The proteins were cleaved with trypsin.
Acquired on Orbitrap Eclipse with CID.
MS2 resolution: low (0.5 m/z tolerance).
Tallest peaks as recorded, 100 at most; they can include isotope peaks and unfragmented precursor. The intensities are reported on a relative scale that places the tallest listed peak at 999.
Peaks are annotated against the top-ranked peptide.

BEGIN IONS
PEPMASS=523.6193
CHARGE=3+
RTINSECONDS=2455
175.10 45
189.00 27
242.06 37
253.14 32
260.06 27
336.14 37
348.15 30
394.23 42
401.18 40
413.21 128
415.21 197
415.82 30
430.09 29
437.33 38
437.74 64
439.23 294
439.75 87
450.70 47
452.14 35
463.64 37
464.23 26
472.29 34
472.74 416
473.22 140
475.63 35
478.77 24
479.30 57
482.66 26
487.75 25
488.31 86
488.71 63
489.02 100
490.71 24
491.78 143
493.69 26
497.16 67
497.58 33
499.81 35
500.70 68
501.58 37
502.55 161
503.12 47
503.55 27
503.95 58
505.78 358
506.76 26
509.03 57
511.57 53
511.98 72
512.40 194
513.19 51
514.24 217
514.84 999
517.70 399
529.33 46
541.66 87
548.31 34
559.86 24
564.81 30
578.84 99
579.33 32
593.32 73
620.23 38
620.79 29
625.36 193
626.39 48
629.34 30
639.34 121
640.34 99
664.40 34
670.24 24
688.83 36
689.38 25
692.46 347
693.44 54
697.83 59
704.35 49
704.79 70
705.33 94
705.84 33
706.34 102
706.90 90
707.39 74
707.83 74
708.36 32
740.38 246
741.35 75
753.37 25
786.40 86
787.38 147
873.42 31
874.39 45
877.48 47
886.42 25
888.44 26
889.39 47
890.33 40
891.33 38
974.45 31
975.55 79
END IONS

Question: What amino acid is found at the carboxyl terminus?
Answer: It is arginine (R).

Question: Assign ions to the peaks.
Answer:
175.10,y1
413.21,y3
512.40,y4
625.36,y5
740.38,y6
877.48,y7
439.23,y7 2+
489.02,y8 2+
593.32,b4
692.46,b5
415.21,b6 2+
472.74,b7 2+
578.84,b9 2+
626.39,y5 M+1
693.44,b5 M+1
741.35,y6 M+1

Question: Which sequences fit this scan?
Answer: (tmtpro)-GSSGVHDLVTHR, probability 99%

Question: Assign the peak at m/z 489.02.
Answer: mz=489.02; ion=y8 2+; description=the last 8 residues (VHDLVTHR), charge 2+

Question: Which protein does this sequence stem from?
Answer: Beta-lactamase-related domain-containing protein (KY5_5819, A0A291QH41), residues 82 to 93.